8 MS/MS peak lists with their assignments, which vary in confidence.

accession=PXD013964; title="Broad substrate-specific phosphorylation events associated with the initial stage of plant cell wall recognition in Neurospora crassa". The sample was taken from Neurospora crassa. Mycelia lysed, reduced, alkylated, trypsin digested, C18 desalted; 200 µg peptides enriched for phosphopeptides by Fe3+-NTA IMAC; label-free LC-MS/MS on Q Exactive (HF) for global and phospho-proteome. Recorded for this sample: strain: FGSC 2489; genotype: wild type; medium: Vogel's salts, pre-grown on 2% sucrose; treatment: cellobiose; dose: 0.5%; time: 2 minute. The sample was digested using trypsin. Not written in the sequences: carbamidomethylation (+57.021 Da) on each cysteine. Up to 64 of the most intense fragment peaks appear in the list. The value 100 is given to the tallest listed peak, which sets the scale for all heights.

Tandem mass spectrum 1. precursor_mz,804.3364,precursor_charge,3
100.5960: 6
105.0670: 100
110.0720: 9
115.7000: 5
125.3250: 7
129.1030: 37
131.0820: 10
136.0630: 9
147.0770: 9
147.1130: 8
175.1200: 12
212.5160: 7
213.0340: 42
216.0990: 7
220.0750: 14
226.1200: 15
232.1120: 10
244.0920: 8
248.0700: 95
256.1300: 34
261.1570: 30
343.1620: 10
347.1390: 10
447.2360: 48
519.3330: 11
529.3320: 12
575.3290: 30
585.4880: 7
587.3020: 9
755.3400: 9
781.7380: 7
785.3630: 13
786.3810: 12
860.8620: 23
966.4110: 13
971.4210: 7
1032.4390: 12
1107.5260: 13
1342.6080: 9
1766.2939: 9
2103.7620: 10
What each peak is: y1 +K at 147.1130 | y3 +GG at 261.1570 | y3²⁺ at 131.0820 | y4 +W at 447.2360 | y5 +K at 575.3290 | y10 at 1107.5260 | y19²⁺ at 1032.4390 | b2 +SC at 248.0700 | b3 +V at 347.1390 | y1-H2O at 129.1030 | y18-NH3²⁺ at 966.4110 | a2 at 220.0750 | int(VDQ) at 343.1620 | imm H at 110.0720
Assignment: SCVDQTGNCSGHGTCVDKWGGK as its M+1 isotope
Reliability: likely
Next best: SCVDQTGN[Deamidated]CSGHGTCVDKWGGK - long shot
A deamidated peptide is hard to tell from a heavier isotope of the unmodified one.

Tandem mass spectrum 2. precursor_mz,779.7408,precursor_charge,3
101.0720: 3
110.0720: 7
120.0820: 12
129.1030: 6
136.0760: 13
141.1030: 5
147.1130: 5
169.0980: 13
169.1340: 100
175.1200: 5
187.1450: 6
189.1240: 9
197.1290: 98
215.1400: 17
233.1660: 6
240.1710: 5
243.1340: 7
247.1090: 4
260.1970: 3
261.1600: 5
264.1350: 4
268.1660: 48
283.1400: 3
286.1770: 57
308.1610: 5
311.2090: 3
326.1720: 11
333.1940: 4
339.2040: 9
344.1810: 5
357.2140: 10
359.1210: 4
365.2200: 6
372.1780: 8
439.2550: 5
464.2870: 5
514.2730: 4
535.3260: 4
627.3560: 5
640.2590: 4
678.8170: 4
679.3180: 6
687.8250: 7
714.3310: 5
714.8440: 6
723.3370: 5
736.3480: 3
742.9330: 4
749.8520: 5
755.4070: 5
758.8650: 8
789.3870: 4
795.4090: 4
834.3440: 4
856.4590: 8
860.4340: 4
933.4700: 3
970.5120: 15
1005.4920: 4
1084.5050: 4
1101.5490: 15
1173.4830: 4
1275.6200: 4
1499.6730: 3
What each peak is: y2 +VA at 189.1240 | y3 +P at 286.1770 | y4 +A at 357.2140 | b3 +QDD at 359.1210 | b14²⁺ at 687.8250 | b15²⁺ +A at 723.3370 | b16²⁺ +A at 758.8650 | y3-H2O at 268.1660 | y4-H2O at 339.2040 | b6-NH3 at 640.2590 | b8-NH3 at 834.3440 | b14-H2O²⁺ at 678.8170 | b14-NH3²⁺ at 679.3180 | b16-H2O²⁺ at 749.8520 | a1 at 101.0720 | int(PGQ) at 283.1400 | int(PVAP) at 365.2200 | int(PVAPV) at 464.2870 | int(PVAPVA) at 535.3260 | imm H at 110.0720
Assignment: QDDLNAGHPGQGLAAAPVAPVAPVA as its M+1 isotope
Reliability: very likely
Modified residues: none | Elemental formula: C102H162N30O33 | Stretches of unproven order: Q1-D3, L4-A14, P17-V21, V24-A25

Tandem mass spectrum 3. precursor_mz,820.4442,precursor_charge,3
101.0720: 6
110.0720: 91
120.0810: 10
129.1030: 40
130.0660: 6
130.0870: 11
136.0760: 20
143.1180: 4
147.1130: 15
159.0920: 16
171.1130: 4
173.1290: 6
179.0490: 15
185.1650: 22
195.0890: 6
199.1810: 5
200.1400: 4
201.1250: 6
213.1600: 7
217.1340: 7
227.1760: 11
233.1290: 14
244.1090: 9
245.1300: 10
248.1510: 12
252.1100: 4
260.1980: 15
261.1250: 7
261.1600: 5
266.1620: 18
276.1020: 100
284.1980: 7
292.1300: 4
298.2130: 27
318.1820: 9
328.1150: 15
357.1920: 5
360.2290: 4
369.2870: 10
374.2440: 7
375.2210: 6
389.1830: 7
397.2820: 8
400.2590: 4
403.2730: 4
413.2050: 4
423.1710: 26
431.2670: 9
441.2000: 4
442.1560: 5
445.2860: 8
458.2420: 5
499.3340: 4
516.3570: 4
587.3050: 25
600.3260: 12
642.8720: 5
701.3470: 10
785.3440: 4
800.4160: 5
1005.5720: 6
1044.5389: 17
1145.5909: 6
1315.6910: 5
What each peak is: y1 +K at 147.1130 | y2 +L at 260.1980 | y3 +D at 375.2210 | y5 +PD at 587.3050 | y6 +N at 701.3470 | y7 +V at 800.4160 | y9 +PF at 1044.5389 | y10 +T at 1145.5909 | y12 +GI at 1315.6910 | b2 +HK at 266.1620 | b9 at 1005.5720 | b11²⁺ +HG at 600.3260 | y1-H2O at 129.1030 | y1-NH3 at 130.0870 | b2-H2O at 248.1510 | int(GHG) at 252.1100 | int(PDD) at 328.1150 | int(GWI) at 357.1920 | int(PDDL) at 441.2000 | int(NPDD) at 442.1560 | int(PFVN) at 458.2420 | imm H at 110.0720 | imm F at 120.0810 | imm W at 159.0920
Assignment: HKGWIVNLGHGITPFVNPDDLK as its M+2 isotope
Reliability: near certain
Modified residues: none | Elemental formula: C114H173N31O30 | Stretches of unproven order: H1-K2, G3-G9, P14-F15, P18-D19

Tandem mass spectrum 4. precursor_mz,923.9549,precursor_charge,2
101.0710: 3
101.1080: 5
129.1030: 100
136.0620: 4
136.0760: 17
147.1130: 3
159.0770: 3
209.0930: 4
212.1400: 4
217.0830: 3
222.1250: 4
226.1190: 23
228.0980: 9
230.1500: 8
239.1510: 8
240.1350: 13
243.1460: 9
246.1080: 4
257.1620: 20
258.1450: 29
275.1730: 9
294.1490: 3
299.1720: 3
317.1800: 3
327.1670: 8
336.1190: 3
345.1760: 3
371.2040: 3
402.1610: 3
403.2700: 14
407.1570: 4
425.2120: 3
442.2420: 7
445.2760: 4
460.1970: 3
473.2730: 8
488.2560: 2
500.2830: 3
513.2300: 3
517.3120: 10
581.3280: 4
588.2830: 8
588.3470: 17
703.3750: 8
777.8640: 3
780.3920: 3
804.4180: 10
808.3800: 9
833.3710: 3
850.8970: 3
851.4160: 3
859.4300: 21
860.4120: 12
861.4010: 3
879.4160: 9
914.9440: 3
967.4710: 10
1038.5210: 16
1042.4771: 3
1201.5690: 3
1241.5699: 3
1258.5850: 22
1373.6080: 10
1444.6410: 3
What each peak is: y1 +K at 147.1130 | y2 +Q at 275.1730 | y3 +K at 403.2700 | y4 +N at 517.3120 | y5 +A at 588.3470 | y6 +D at 703.3750 | y7 +T at 804.4180 | y8 +Y at 967.4710 | y9 +A at 1038.5210 | y10 +Y at 1201.5690 | y11 +G at 1258.5850 | y12 +D at 1373.6080 | b2 +KT at 230.1500 | b5 +GSV at 473.2730 | b8 +DGY at 808.3800 | b9 +A at 879.4160 | b10 +Y at 1042.4771 | y1-H2O at 129.1030 | y2-H2O at 257.1620 | y2-NH3 at 258.1450 | y4-NH3 at 500.2830 | y11-NH3 at 1241.5699 | y16-NH3²⁺ at 850.8970 | b2-H2O at 212.1400 | b9-H2O at 861.4010 | b10-NH3²⁺ at 513.2300 | b15-NH3²⁺ at 777.8640 | a1 at 101.1080 | a5 at 445.2760 | a8 at 780.3920 | prec-NH3²⁺ at 914.9440 | int(TG) at 159.0770 | int(TD) at 217.0830 | int(TGS-H2O) at 228.0980 | int(NK) at 243.1460 | int(TGS) at 246.1080 | int(DGY) at 336.1190 | int(TGSV) at 345.1760 | int(NKQ) at 371.2040 | int(TDAN) at 402.1610 | int(DGYA) at 407.1570 | int(ANKQ) at 442.2420 | imm Q at 101.0710 | imm Y at 136.0760
Assignment: KTGSVDGYAYTDANKQK as its M+1 isotope
Reliability: near certain
Modified residues: none | Elemental formula: C79H124N22O29 | Stretches of unproven order: K1-T2, G3-V5

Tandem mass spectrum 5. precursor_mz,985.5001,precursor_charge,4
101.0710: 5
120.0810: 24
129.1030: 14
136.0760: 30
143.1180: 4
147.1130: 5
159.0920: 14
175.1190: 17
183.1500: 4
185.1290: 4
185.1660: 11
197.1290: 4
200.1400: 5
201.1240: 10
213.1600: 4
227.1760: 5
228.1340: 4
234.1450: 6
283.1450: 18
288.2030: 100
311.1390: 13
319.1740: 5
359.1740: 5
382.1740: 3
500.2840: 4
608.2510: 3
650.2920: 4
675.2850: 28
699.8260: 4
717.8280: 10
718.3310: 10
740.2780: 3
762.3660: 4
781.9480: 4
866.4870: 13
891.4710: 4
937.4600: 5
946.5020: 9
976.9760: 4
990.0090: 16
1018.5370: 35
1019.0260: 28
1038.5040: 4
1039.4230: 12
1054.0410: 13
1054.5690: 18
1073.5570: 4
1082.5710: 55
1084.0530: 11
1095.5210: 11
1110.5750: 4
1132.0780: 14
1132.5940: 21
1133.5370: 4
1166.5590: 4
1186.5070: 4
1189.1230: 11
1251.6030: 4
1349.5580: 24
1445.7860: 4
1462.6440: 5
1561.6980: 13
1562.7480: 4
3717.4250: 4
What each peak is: y1 +R at 175.1190 | y2 +L at 288.2030 | y4 +PD at 500.2840 | y16²⁺ at 866.4870 | y17²⁺ +C at 946.5020 | y18²⁺ +S at 990.0090 | y19²⁺ +G at 1018.5370 | y20²⁺ +A at 1054.0410 | y21²⁺ +G at 1082.5710 | y22²⁺ +V at 1132.0780 | b2 +YF at 311.1390 | b3 +A at 382.1740 | b12 at 1349.5580 | b12²⁺ at 675.2850 | b13 +I at 1462.6440 | b14 +V at 1561.6980 | y21-H2O²⁺ at 1073.5570 | a2 at 283.1450 | int(IV-CO) at 185.1660 | int(LS) at 201.1240 | int(IV) at 213.1600 | int(VGA) at 228.1340 | imm F at 120.0810 | imm Y at 136.0760
Assignment: YFADLDAHAETDIVIVGAGSCGLSAAYVLSTLRPDLR as its M+2 isotope
Reliability: very likely
Modified residues: only the fixed ones | Elemental formula: C174H274N46O56S | Stretches of unproven order: Y1-F2, D4-D12, G22-R33, P34-D35

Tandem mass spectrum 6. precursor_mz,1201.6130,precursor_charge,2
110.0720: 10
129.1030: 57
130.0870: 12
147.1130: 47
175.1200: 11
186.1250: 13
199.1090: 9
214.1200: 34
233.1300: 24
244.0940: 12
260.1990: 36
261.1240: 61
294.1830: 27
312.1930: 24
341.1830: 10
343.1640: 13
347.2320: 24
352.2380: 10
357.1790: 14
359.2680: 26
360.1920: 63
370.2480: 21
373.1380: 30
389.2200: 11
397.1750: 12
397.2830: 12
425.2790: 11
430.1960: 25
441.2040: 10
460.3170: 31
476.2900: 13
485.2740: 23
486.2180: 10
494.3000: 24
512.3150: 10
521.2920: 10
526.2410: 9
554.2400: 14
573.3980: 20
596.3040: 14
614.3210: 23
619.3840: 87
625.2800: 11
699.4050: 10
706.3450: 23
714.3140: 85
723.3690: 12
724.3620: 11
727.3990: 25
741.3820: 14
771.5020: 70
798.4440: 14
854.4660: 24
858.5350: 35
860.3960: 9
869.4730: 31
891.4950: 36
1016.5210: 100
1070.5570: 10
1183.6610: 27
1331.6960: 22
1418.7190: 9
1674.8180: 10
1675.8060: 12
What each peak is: y1 +K at 147.1130 | y2 +L at 260.1990 | y3 +V at 359.2680 | y5 +PY at 619.3840 | y8 +SNA at 891.4950 | y12 at 1331.6960 | y13 +S at 1418.7190 | y16 +AAN at 1674.8180 | b3 +KLQ at 370.2480 | b4 +D at 485.2740 | b5 +E at 614.3210 | b6 +I at 727.3990 | b7 +A at 798.4440 | b8 +A at 869.4730 | b10 +NS at 1070.5570 | y1-H2O at 129.1030 | y1-NH3 at 130.0870 | b3-H2O at 352.2380 | b5-H2O at 596.3040 | a6 at 699.4050 | int(LQD) at 357.1790 | int(PYV) at 360.1920 | int(QDE) at 373.1380 | int(LDSN) at 430.1960 | int(LQDE) at 486.2180
Assignment: KLQDEIAANSPDLDSNAPYVLK as its M+1 isotope
Reliability: near certain
Modified residues: none | Elemental formula: C105H169N27O37 | Stretches of unproven order: K1-Q3, P11-D14, S15-A17, P18-Y19

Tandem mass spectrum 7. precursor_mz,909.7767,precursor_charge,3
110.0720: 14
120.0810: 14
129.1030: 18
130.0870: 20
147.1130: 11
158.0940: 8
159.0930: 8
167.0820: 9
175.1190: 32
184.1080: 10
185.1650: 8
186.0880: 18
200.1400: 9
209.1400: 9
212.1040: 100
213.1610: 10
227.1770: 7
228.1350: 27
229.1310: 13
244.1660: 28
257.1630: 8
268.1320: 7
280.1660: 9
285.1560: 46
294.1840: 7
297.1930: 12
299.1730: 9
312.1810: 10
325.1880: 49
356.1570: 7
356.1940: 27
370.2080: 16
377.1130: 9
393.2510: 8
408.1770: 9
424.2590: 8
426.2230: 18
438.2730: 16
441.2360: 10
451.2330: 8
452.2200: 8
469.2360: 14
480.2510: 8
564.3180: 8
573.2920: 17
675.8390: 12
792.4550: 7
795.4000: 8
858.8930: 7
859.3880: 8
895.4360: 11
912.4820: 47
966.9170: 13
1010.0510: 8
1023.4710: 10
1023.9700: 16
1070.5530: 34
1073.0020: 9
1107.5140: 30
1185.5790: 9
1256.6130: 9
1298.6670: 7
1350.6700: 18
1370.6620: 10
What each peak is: y1 +R at 175.1190 | y2 +H at 312.1810 | y3 +N at 426.2230 | y4 +F at 573.2920 | y7 +PNK at 912.4820 | y9 +GT at 1070.5530 | y10 +D at 1185.5790 | y11 +A at 1256.6130 | y12 +N at 1370.6620 | y14²⁺ +CW at 858.8930 | y16²⁺ +SE at 966.9170 | y17²⁺ +L at 1023.4710 | y18²⁺ +V at 1073.0020 | b4 at 356.1570 | b5 +I at 469.2360 | y1-NH3 at 158.0940 | b5-H2O at 451.2330 | b5-NH3 at 452.2200 | b6-H2O at 564.3180 | int(PNI) at 325.1880 | int(SEC) at 377.1130 | int(PNIL) at 438.2730 | imm H at 110.0720 | imm F at 120.0810 | imm W at 159.0930 | y14²⁺ isotope at 859.3880 | y17²⁺ isotope at 1023.9700
Assignment: GSPNILVLSECWNADGTPNKFNHR as its M+1 isotope
Reliability: near certain
Modified residues: only the fixed ones | Elemental formula: C118H180N36O37S | Stretches of unproven order: G1-N4, S9-E10, C11-W12, G16-T17, P18-K20

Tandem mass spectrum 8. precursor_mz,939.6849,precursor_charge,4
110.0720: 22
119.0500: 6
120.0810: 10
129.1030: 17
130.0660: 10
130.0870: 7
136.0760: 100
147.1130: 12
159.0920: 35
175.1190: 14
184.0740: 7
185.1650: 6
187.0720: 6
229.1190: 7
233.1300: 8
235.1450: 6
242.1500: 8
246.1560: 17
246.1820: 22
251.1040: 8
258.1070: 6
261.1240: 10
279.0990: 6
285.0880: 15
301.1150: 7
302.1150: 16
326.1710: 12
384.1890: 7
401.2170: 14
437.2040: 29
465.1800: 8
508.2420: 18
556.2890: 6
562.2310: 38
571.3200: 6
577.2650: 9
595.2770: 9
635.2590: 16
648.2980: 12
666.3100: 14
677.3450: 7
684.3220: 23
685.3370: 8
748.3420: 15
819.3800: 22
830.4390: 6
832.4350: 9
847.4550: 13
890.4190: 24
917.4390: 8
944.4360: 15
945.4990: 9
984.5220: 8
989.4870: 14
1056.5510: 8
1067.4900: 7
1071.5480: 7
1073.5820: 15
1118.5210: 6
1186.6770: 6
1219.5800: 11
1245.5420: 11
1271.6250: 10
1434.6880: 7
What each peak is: y1 +K at 147.1130 | y2 +V at 246.1820 | y6 at 677.3450 | y8 +GL at 847.4550 | y9 +H at 984.5220 | y10 +S at 1071.5480 | y12 +AE at 1271.6250 | y13 +Y at 1434.6880 | y18²⁺ at 917.4390 | y21²⁺ +GNE at 1067.4900 | b7 at 684.3220 | b9 +PY at 944.4360 | b11 +WD at 1245.5420 | y1-H2O at 129.1030 | y1-NH3 at 130.0870 | b4-H2O at 437.2040 | b5-H2O at 508.2420 | b6-H2O at 595.2770 | b7-H2O at 666.3100 | int(DA) at 187.0720 | int(LD) at 229.1190 | int(PY-CO) at 233.1300 | int(DY-CO) at 251.1040 | int(GEA) at 258.1070 | int(PY) at 261.1240 | int(DY) at 279.0990 | int(GNE) at 301.1150 | int(WD) at 302.1150 | int(PLD) at 326.1710 | int(YWD) at 465.1800 | int(PYWD) at 562.2310 | imm H at 110.0720 | imm Y at 136.0760 | imm W at 159.0920
Assignment: EPLDASAPYWDYVIGNEGEAAAYAESHGLNTTDVK as its M+2 isotope
Reliability: very likely
Modified residues: none | Elemental formula: C166H241N41O59 | Stretches of unproven order: E1-A7, P8-Y9, W10-D11, Y12-I14, G15-E17, G18-A22, A24-E25, G28-L29, N30-D33